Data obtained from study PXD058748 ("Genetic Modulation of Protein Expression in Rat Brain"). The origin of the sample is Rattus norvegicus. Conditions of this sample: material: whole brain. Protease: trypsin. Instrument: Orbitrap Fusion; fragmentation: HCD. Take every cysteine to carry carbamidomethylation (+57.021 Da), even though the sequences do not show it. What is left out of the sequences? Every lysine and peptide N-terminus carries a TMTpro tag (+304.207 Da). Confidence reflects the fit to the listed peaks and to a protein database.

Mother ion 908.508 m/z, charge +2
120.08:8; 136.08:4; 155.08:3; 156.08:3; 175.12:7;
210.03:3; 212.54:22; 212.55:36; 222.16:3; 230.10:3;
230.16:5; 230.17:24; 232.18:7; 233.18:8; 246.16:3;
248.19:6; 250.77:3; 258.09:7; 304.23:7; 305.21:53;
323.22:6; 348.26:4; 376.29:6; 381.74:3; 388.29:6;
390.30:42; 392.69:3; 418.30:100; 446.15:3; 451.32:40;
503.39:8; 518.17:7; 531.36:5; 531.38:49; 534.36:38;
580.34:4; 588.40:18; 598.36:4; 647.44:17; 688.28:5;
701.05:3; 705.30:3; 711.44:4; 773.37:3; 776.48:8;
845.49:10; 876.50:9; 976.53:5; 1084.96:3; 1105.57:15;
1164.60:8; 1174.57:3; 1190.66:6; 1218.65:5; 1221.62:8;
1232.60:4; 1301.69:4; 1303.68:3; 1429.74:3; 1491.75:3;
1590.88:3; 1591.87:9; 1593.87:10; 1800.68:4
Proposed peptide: LLGPCMEIM[+15.9949]K - 99%
Modified residues: oxidation on M9
Formula: C67[13C]14H140N14[15N]4O21S3
Intensity explained: 66%
Source protein: cAMP-dependent protein kinase type II-beta regulatory subunit (Prkar2b, P12369)
Order taken from the database: P4-C5
Peaks accounted for: y1 451.32, y2 598.36, y3 711.44, b1 418.30, b2 531.38, b3 588.40, b5 845.49, b6 976.53, b7 1105.57, b8 1218.65, y2-CH4SO 534.36, y2-H2O 580.34, y3-CH4SO 647.44, y4-CH4SO 776.48, y7-CH4SO 1164.60, y8-CH4SO 1221.62, b9-CH4SO 1301.69, a1 390.30, a2 503.39, a8 1190.66, parent-CH4SO++ 876.50, int. GP 155.08, int. PC-CO 230.10, int. PC 258.09, int. GPCM 446.15, int. PCME 518.17, intact tag 305.21